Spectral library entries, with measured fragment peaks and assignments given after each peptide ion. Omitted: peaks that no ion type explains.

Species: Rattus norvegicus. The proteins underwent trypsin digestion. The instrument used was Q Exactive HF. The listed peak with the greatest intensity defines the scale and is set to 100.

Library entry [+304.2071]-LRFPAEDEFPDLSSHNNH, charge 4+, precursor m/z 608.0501
> 1621.817;49 <b11+>
> 1409.738;43 <b9+>
> 1381.745;18 <a9+>
> 1262.669;100 <b8+>
> 1234.672;28 <a8+>
> 1133.625;57 <b7+>
> 808.365;6 <y7+>
> 695.283;18 <y6+>
> 521.221;8 <y4+>
> 418.299;13 <b1+>
> 384.162;9 <y3+>
> 348.144;7 <y6++>
> 305.214;8 <cleaved tag>
> 213.087;18 <int PD>
> 185.092;6 <int PD-CO>
> 169.097;6 <int PA>
> 156.077;17 <y1+>
> 120.081;66 <F immonium>
> 110.071;56 <H immonium>
Estimated confidence: very strong

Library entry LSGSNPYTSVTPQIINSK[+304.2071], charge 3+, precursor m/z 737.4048
> 1332.647;6 <b13+>
> 1107.530;15 <b11+>
> 1103.673;8 <y7+>
> 1089.519;14 <b11-H2O+>
> 1006.484;5 <b10+>
> 988.470;12 <b10-H2O+>
> 907.418;6 <b9+>
> 889.405;6 <b9-H2O+>
> 878.562;15 <y5+>
> 820.380;6 <b8+>
> 802.372;6 <b8-H2O+>
> 765.478;47 <y4+>
> 748.451;13 <y4-NH3+>
> 652.394;100 <y3+>
> 649.317;9 <int PYTSVT>
> 635.367;20 <y3-NH3+>
> 634.384;5 <y3-H2O+>
> 538.352;50 <y2+>
> 520.342;5 <y2-H2O+>
> 451.320;41 <y1+>
> 362.171;9 <int PYT>
> 339.202;17 <int PQI>
> 327.166;7 <b4-H2O+>
> 305.214;10 <cleaved tag>
> 226.118;62 <int PQ>
> 198.124;10 <int PQ-CO>
> 136.076;6 <Y immonium>
Estimated confidence: very strong

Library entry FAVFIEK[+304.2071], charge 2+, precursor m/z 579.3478
> 939.584;2 <y5+>
> 840.513;35 <y4+>
> 693.445;50 <y3+>
> 562.351;19 <y2-H2O+>
> 465.250;4 <b4+>
> 451.319;44 <y1+>
> 437.254;5 <a4+>
> 318.181;34 <b3+>
> 305.214;7 <cleaved tag>
> 261.159;10 <int FI>
> 247.144;12 <int VF>
> 233.165;23 <int FI-CO>
> 219.149;19 <int VF-CO>
> 219.113;100 <b2+>
> 191.118;42 <a2+>
> 171.113;3 <int AV>
> 143.118;4 <int AV-CO>
> 120.081;78 <F immonium>
Estimated confidence: strong

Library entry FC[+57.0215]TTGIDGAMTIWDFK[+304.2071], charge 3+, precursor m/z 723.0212
> 1137.468;7 <b11-H2O+>
> 1012.577;6 <y5+>
> 923.392;11 <b9+>
> 899.493;65 <y4+>
> 852.355;13 <b8+>
> 713.414;100 <y3+>
> 598.387;98 <y2+>
> 451.319;95 <y1+>
> 441.737;10 <y4-NH3++>
> 308.106;16 <b2+>
> 305.214;10 <cleaved tag>
> 302.114;13 <int WD>
> 244.092;9 <int DGA>
> 215.139;7 <int TI>
> 187.144;10 <int TI-CO>
> 159.091;94 <W immonium>
> 120.081;62 <F immonium>
Estimated confidence: very strong